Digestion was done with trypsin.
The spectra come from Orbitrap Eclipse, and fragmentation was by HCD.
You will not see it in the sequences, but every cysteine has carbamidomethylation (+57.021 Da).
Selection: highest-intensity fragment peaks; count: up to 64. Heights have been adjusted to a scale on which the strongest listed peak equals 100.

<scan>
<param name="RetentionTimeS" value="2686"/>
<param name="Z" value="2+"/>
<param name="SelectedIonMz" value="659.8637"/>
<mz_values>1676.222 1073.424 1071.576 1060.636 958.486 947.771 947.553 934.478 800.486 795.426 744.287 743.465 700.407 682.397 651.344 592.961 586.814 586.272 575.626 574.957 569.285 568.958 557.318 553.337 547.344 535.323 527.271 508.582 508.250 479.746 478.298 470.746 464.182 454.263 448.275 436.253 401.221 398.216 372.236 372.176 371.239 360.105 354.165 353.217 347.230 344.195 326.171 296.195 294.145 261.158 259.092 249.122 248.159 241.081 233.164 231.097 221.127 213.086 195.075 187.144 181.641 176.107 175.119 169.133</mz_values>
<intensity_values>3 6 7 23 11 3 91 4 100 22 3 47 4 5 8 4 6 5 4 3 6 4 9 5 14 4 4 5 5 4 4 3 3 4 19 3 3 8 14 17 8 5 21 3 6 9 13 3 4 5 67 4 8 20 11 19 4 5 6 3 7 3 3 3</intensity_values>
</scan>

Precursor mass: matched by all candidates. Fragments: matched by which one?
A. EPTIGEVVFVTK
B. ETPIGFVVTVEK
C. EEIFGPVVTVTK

C: EEIFGPVVTVTK.

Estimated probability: 99%
Annotated peaks: 231.097 a2, 233.164 internal IF-28, 241.081 b2-18, 248.159 y2, 259.092 b2, 261.158 internal IF, 296.195 internal PVV, 347.230 y3, 353.217 internal GPVV, 354.165 b3-18, 372.176 b3, 372.236 y7^2, 448.275 y4, 547.344 y5, 743.465 y7, 800.486 y8, 947.553 y9, 1060.636 y10, 1071.576 b10